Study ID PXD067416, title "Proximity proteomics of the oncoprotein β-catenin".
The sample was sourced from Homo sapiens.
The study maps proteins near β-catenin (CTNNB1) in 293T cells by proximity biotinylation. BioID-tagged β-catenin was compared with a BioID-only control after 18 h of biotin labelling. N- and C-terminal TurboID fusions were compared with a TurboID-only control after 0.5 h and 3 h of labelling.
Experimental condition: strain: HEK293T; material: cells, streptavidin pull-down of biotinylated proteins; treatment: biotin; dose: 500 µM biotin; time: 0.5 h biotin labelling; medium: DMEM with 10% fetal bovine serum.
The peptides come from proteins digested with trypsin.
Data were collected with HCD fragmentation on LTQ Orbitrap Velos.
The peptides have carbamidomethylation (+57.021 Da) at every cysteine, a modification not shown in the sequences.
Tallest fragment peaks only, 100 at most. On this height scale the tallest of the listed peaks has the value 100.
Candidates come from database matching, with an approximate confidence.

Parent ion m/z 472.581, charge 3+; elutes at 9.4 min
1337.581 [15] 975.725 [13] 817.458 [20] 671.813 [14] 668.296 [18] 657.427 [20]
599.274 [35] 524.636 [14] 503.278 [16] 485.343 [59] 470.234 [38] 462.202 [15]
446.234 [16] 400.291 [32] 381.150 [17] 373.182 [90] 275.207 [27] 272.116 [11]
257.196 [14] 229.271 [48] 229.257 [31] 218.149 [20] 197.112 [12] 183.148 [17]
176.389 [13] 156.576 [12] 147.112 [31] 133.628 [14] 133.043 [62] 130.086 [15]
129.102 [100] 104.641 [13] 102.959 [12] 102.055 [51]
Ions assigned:
147.112	y1 +K
275.207	y2 +K
485.343	y4 +PI
657.427	y6 +TA
817.458	y7 +C
373.182	b3 +RTD
470.234	b4 +P
599.274	b5 +E
129.102	y1-H2O
130.086	y1-NH3
257.196	y2-H2O
102.055	imm. E
133.043	imm. C(cam)
Candidate peptides:
1) RTDPECTAPIKK	very high, 99%
Modifications: only the fixed ones | Calculated mass: 1414.7238 Da | Intensity explained: 60% | Backbone bonds with an ion: 7 of 11 | Protein match: Cap-specific mRNA (nucleoside-2'-O-)-methyltransferase 1 (CMTR1, Q8N1G2) | Organism: Homo sapiens